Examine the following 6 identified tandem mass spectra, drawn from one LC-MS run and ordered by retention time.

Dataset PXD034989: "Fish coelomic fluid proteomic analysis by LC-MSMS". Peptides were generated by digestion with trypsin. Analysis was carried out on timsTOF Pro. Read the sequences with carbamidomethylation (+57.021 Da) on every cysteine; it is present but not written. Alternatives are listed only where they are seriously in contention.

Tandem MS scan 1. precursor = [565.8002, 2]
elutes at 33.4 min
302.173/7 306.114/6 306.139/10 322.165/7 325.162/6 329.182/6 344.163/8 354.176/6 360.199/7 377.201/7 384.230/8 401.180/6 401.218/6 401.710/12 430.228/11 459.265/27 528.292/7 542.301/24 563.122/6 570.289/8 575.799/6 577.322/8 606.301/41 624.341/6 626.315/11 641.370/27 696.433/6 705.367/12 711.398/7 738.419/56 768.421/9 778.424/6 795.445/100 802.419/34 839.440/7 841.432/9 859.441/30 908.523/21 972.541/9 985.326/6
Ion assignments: 795.45 y8-CH4SO, 738.42 y7-CH4SO, 606.30 y5, 802.42 y7, 859.44 y8, 459.27 y4, 641.37 y6-CH4SO, 542.30 y5-CH4SO, 908.52 y9-CH4SO, 401.71 y7 2+, 705.37 y6, 430.23 y8 2+, 972.54 y9, 344.16 internal PVM(+15.99), 360.20 y3, 401.18 internal GPVM(+15.99), 329.18 b4
Proposed peptide: ASLGPVM(+15.99)VQGR (99%)
Theoretical neutral mass: 1129.5914 Da

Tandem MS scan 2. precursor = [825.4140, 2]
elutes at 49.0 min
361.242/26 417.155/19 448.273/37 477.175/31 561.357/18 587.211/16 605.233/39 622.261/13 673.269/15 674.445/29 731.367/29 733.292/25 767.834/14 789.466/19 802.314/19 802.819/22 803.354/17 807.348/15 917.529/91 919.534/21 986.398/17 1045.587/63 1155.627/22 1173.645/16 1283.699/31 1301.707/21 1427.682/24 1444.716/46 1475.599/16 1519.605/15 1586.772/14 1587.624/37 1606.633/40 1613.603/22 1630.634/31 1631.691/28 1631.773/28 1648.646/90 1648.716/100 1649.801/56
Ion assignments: 917.53 y9, 1045.59 y10, 1444.72 y13-NH3, 605.23 b5, 448.27 y4, 477.18 b4, 1283.70 y12-H2O, 731.37 y13 2+, 674.45 y6, 361.24 y3, 733.29 b6, 1155.63 y11-H2O, 1301.71 y12, 417.16 internal CQQ, 789.47 y7, 561.36 y5, 1173.65 y11
Proposed peptide: TSCQQQGADLLSITK (99%)
Theoretical neutral mass: 1648.8090 Da

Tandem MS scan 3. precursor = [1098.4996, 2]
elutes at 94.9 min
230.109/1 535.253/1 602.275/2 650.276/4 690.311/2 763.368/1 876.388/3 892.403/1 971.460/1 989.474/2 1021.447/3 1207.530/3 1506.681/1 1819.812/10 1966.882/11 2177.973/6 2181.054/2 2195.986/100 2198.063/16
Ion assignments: 2195.99 precursor, 1966.88 y15, 1819.81 y14, 650.28 y5, 1021.45 y8, 876.39 b7, 1207.53 y9, 989.47 b8, 690.31 b6, 1506.68 y11, 763.37 y6, 535.25 y4, 971.46 b8-H2O, 892.40 y7
Proposed peptide: TQFPESWLWEEIDLCDK (99%)
Theoretical neutral mass: 2194.9881 Da

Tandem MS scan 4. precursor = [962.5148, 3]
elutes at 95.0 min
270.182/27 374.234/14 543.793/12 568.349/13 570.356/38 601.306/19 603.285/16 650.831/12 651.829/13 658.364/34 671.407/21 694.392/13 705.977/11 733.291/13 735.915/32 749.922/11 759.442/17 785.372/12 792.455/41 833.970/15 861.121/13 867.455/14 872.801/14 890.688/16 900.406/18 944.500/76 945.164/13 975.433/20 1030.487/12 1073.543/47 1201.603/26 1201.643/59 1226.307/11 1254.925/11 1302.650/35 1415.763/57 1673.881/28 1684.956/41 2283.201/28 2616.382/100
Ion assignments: 2616.38 y24, 944.50 y9, 1415.76 y13, 1073.54 y10, 1684.96 b16, 570.36 y5, 1302.65 y12, 270.18 b3, 1201.60 y11, 671.41 y6, 601.31 y11 2+, 872.80 y24 3+, 374.23 y3, 651.83 y12 2+
Proposed peptide: GLVPTVEYTINVIALTQEGESTPVVQK (90%)
Theoretical neutral mass: 2884.5434 Da

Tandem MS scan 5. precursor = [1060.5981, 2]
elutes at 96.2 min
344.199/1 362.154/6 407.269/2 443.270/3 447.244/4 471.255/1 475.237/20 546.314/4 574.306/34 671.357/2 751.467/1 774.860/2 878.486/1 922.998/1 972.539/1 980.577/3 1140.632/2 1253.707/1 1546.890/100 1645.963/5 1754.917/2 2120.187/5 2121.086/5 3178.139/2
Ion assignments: 1546.89 y15, 574.31 b5, 475.24 b4, 362.15 b3, 2120.19 precursor, 1645.96 y16, 447.24 a4, 546.31 a5, 1140.63 y11, 671.36 b6, 344.20 internal VML, 972.54 y9, 1253.71 y12
Proposed peptide: MVMLVPPVIPALQGESVALR (90%)
Theoretical neutral mass: 2119.1897 Da

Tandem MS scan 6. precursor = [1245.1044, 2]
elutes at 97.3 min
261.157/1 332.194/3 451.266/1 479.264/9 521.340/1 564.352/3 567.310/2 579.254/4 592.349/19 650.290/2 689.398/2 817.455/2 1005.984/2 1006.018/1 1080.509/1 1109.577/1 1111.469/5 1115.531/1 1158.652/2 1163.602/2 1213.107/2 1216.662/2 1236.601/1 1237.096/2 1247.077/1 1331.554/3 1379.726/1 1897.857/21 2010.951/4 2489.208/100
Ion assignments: 2489.21 precursor, 1897.86 y18, 592.35 b5, 479.26 b4, 1111.47 y10, 579.25 y4, 2010.95 y19, 564.35 a5, 1331.55 y12, 332.19 b3, 1158.65 b11, 1005.98 y19 2+, 1237.10 precursor-NH3 2+ isotope, 817.46 b8, 567.31 internal PGADLI, 650.29 y5, 689.40 b6, 1213.11 precursor-CH4SO 2+, 261.16 b2, 1236.60 precursor-NH3 2+, 451.27 a4
Proposed peptide: IFAFIPGADLIGYGFDAAAEQM(+15.99)R (90%)
Theoretical neutral mass: 2488.2097 Da